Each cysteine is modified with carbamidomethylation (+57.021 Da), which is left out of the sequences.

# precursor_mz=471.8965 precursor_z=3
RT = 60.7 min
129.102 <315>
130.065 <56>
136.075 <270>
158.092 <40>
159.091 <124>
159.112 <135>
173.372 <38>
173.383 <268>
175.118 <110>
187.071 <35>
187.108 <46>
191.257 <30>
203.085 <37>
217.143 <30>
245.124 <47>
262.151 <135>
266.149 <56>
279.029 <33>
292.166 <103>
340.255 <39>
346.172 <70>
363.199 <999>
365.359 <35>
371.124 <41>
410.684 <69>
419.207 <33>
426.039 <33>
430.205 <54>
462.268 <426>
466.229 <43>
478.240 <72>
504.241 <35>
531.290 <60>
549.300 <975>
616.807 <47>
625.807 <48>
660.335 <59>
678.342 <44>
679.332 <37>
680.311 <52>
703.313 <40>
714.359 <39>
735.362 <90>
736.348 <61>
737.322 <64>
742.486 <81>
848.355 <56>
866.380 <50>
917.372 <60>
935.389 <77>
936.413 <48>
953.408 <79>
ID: YKWSNGESVTSR
Probability correct: 99%
Modifications: none
Molecular formula: C61H92N18O21
Calculated mass: 1412.6684 Da
Precursor mass error: -0.5 ppm
Matched intensity: 71%
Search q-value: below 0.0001
Protein: Periplasmic oligopeptide-binding protein (oppA, A0A0D8FXN5)
Taxon: Ferrimicrobium acidiphilum
Observed mass: 1412.668 Da
Stretches of unproven order: S4-N5
Fragment ions: y3 (363.199), y5 (549.300), y4 (462.268), immonium Y (136.075), y2 (262.151), int SV-CO (159.112), immonium W (159.091), y1 (175.118), b2 (292.166), y7 (735.362), b8-NH3 (935.389), b3 (478.240), y3-NH3 (346.172), b6 (736.348), y5-H2O (531.290), y6-H2O (660.335), b7-NH3 (848.355), y5-H2O++ (266.149), y11++ (625.807), y2-NH3 (245.124), y11-H2O++ (616.807), int SV (187.108), y6 (678.342), p-NH3+++ (466.229), y1-NH3 (158.092), int GE (187.071)

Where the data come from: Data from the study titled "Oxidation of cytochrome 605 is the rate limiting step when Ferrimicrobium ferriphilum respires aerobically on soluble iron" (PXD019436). This one is from Ferrimicrobium acidiphilum DSM 19497. The sample: strain: DSM 19497; material: cells. enzyme=trypsin. These are HCD spectra acquired on Orbitrap Fusion.